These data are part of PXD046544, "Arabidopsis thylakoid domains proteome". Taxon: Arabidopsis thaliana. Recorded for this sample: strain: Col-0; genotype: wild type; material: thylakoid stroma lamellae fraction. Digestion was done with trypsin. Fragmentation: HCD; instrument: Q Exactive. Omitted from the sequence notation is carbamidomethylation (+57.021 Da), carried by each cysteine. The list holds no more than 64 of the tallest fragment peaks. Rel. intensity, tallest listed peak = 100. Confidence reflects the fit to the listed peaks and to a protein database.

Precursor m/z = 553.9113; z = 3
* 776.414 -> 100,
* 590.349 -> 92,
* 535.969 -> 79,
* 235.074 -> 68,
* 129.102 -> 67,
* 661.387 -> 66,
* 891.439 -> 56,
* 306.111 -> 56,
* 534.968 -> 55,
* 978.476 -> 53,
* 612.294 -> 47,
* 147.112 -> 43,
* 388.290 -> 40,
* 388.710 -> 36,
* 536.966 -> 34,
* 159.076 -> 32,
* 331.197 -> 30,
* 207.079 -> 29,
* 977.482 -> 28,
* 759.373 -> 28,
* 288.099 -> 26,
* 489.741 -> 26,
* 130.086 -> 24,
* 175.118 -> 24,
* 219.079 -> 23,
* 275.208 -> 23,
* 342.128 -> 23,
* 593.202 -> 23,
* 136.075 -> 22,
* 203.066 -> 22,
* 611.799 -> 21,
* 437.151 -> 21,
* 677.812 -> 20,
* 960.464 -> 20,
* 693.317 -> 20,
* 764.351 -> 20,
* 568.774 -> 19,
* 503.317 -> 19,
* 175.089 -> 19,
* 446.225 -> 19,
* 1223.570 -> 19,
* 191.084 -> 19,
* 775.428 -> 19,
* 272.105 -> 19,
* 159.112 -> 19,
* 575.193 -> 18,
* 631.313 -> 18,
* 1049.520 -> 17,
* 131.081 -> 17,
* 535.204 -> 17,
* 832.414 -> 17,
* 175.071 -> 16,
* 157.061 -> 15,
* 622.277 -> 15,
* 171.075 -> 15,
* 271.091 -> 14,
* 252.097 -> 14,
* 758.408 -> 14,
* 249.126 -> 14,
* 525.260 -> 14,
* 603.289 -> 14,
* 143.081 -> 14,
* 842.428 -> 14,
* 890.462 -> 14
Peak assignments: y(1)-H2O 129.102; y(1)-NH3 130.086; int(SA-CO) 131.081; y(1) 147.112; int(SS-H2O) 157.061; int(SA) 159.076; b(2)-CH4SO 171.075; int(SS) 175.071; int(MS-CO) 191.084; int(SD) 203.066; a(2) 207.079; int(MS) 219.079; b(2) 235.074; y(2) 275.208; b(3)-H2O 288.099; b(3) 306.111; y(6) 2+ 331.197; y(3) 388.290; y(7) 2+ 388.710; b(4) 437.151; y(8) 2+ 446.225; y(9) 2+ 489.741; y(4) 503.317; y(10) 2+ 525.260; y(11) 2+ 568.774; y(5) 590.349; b(6)-H2O 593.202; y(12)-H2O 2+ 603.289; y(12) 2+ 612.294; y(6) 661.387; y(13) 2+ 677.812; y(7)-H2O 758.408; y(7) 776.414; y(8) 891.439; y(9)-H2O 960.464; y(9) 978.476; y(10) 1049.520; y(12) 1223.570
Best hit: M[Oxidation]SAMSSASDN[Deamidated]ASDLKK (99%)
Modified residues: oxidation on M1 and deamidation on N10
Molecular formula: C64H110N18O29S2
Explained intensity: 68%
Backbone bonds with an ion: 14 of 15
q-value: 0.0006
Precursor neutral mass: 1658.712 Da
Order not shown by the fragments: M1-S2